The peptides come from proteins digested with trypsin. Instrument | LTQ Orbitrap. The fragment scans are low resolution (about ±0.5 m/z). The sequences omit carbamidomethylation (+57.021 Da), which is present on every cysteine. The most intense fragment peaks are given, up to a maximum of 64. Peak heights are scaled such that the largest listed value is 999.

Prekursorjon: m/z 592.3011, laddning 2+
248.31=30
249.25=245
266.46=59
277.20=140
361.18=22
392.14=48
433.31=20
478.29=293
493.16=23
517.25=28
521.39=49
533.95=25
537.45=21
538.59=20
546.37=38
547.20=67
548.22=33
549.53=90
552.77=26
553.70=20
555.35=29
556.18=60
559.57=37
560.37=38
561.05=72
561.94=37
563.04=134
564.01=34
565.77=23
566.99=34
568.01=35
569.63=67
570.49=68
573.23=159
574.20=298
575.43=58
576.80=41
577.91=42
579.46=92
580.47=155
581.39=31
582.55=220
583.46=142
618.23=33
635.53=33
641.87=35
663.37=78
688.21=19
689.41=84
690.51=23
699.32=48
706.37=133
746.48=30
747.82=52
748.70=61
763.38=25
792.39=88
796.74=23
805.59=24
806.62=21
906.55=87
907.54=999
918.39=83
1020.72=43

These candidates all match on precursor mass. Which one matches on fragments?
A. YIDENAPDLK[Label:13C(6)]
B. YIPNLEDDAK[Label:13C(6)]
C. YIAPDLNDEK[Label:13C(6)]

Answer: A

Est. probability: 0.99
Fragment annotation:
  248.31 y2-H2O
  249.25 a2 or y2-NH3
  277.20 b2
  392.14 b3
  478.29 y4
  521.39 b4
  549.53 y5
  618.23 b5-NH3
  663.37 y6
  689.41 b6-NH3
  690.51 b6-NH3 13C
  706.37 b6
  792.39 y7
  907.54 y8
  918.39 b8